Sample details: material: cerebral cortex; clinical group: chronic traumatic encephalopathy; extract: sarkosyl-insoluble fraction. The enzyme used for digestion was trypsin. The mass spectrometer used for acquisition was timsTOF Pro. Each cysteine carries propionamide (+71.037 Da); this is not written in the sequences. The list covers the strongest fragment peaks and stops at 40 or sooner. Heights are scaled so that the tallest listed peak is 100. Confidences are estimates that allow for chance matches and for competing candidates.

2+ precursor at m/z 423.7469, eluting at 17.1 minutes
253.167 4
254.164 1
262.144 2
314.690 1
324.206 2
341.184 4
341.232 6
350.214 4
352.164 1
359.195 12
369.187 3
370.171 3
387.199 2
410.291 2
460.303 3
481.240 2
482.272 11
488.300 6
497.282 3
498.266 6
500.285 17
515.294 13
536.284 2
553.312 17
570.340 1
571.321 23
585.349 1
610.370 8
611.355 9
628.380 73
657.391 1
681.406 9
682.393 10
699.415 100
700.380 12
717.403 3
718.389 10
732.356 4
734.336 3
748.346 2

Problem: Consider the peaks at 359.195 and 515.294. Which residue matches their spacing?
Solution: The step is 156.099; arginine (R) has residue mass 156.101 and matches it.

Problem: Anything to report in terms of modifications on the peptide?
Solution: Modifications to report: none.

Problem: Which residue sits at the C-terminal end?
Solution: K, lysine.

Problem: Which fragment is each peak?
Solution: int. RP = 254.164, y2 = 262.144, y5++ = 314.690, y3-H2O = 341.184, int. AIR = 341.232, y6++ = 350.214, y3 = 359.195, int. RPD = 369.187, a4 = 460.303, int. IRPD = 482.272, b4 = 488.300, y4-H2O = 497.282, y4-NH3 = 498.266, y4 = 515.294, b5 = 585.349, y5-H2O = 610.370, y5-NH3 = 611.355, y5 = 628.380, y6-H2O = 681.406, y6-NH3 = 682.393, y6 = 699.415, b6 = 700.380

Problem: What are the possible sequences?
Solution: FAIRPDK [0.99]

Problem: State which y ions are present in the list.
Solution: y2, y3, y4, y5 and y6.

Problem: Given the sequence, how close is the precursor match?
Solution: Expected m/z 423.7452; deviation +3.9 ppm.

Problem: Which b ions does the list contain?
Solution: b4, b5 and b6.